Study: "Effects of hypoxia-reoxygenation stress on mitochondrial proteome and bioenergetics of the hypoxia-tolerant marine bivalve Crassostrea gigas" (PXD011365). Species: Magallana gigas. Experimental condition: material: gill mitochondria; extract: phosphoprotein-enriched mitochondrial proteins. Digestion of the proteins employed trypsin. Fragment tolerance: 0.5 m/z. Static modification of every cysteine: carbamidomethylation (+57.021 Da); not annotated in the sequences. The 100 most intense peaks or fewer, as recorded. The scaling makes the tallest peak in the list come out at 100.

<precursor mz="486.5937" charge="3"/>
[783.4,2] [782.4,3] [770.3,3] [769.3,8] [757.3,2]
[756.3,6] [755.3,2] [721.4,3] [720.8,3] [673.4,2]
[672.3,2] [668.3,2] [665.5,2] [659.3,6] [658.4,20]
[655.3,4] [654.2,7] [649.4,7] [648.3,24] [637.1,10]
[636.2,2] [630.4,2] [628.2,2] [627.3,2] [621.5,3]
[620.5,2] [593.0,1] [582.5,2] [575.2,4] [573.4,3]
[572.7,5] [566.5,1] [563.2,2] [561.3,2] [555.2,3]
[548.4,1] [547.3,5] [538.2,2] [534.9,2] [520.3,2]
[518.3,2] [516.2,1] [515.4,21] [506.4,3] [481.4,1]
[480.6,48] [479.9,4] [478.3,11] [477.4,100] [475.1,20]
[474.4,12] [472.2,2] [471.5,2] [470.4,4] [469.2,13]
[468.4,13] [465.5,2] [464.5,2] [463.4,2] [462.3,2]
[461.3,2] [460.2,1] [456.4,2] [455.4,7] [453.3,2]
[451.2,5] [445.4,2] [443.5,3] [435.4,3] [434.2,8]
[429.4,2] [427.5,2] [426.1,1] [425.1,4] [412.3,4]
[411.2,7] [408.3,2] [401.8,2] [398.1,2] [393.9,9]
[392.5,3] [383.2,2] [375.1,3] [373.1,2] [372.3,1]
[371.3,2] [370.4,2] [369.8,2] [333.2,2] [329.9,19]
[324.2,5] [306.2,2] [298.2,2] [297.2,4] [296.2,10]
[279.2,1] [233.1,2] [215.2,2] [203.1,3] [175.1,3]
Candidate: QGQDGSVKPSVLSR
Confidence in the match: 99%
Modified residues: none
Calculated mass: 1456.7634 Da
Precursor error: -2.8 ppm
Explained intensity: 28%
Bonds covered: 7 of 13
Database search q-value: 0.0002
Observed mass: 1456.759 Da
Residues the ladder does not order: Q1-G2, Q3-D4, G5-V7, V11-S13
Assigned peaks: [(175.1, "y1"), (474.4, "y4"), (561.3, "y5"), (658.4, "y6"), (329.9, "y6^2"), (393.9, "y7^2"), (515.4, "y10^2"), (637.1, "y12^2"), (672.3, "b7"), (296.2, "b3-18 or y8^3"), (480.6, "parent-18^3"), (659.3, "y6+i")]